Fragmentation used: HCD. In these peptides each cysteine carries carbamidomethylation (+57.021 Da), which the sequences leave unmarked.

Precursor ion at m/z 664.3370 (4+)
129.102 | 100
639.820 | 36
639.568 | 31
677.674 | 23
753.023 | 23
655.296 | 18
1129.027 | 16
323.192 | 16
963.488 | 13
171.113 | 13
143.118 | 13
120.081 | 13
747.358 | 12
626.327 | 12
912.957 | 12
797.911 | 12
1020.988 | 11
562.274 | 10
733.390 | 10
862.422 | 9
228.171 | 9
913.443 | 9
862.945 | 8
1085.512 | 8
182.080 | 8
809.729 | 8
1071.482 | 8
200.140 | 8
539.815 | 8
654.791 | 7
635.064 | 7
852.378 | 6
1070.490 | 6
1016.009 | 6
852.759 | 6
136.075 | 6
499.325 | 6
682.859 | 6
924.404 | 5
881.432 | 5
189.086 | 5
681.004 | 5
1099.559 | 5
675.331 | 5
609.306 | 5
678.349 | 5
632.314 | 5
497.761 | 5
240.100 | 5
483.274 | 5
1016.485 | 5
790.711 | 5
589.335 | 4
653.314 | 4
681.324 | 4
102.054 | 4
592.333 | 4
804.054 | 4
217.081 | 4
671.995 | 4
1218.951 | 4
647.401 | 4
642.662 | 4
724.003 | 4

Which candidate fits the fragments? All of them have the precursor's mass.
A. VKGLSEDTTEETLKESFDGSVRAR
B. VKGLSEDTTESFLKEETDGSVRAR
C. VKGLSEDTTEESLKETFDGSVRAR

A. Matching the b and y ions to the spectrum gives 21 for A, 16 for B and 17 for C.

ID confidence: 99%
Matched peaks: 323.192 is y6 2+; 497.761 is y9 2+; 562.274 is y10 2+; 626.327 is y11 2+; 682.859 is y12 2+; 733.390 is y13 2+; 797.911 is y14 2+; 862.422 is y15 2+; 912.957 is y16 2+; 963.488 is y17 2+; 642.662 is y17 3+; 1020.988 is y18 2+; 681.004 is y18 3+; 1085.512 is y19 2+; 724.003 is y19 3+; 1129.027 is y20 2+; 753.023 is y20 3+; 790.711 is y21 3+; 809.729 is y22 3+; 639.568 is y23 4+; 228.171 is b2; 632.314 is b17 3+; 102.054 is Imm-E; 120.081 is Imm-F; 639.820 is y23 4+ isotope